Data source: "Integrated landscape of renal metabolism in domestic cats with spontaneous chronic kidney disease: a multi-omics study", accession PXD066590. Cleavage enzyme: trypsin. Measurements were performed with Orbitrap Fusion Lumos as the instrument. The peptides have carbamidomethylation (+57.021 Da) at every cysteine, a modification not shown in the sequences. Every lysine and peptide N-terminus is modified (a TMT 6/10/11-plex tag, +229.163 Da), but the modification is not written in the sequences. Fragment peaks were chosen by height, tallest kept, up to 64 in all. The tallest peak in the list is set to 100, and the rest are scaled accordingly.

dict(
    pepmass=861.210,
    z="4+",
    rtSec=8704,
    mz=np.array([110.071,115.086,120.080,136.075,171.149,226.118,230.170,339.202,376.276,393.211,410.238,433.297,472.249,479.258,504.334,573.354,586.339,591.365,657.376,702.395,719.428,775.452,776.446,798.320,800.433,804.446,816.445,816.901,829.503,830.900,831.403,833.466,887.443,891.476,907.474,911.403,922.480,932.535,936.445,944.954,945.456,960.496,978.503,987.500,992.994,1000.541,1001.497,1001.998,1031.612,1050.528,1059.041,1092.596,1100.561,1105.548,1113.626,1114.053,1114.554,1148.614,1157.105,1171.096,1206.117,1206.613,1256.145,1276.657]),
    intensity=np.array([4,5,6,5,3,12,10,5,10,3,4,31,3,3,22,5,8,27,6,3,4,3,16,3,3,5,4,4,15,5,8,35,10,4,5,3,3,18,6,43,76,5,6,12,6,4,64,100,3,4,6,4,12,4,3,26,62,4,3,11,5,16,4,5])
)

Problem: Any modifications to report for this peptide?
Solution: None.

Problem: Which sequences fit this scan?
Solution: LQDAFSSIGQSCHLDLPQIAVVGGQSAGK
Probability: 99%
Lower-ranked matches: nothing close

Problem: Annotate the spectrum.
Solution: 110.071 imm(H) | 120.080 imm(F) | 226.118 internal PQ | 230.170 whole tag | 339.202 internal LPQ | 376.276 y1 | 410.238 internal PQIA | 433.297 y2 | 479.258 internal HLDL | 504.334 y3 | 573.354 y4-H2O | 586.339 b3 | 591.365 y4 | 657.376 b4 | 702.395 y5-NH3 | 719.428 y5 | 776.446 y6 | 804.446 b5 | 816.445 y7-NH3 | 830.900 b13^2+ | 831.403 b13^2+ isotope | 833.466 y7 | 887.443 b14^2+ | 891.476 b6 | 932.535 y8 | 936.445 b15-NH3^2+ | 944.954 b15^2+ | 945.456 b15^2+ isotope | 960.496 b7-H2O | 978.503 b7 | 1001.497 b16^2+ | 1001.998 b16^2+ isotope | 1031.612 y9 | 1105.548 b18-NH3^2+ | 1114.053 b18^2+ | 1114.554 b18^2+ isotope | 1148.614 b9 | 1206.117 b20^2+

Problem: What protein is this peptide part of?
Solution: dynamin GTPase (DNM2, A0ABI8AL26), residues 16 to 44.

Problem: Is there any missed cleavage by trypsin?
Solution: No, none.

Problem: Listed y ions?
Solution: y1, y2, y3, y4, y5, y6, y7, y8 and y9.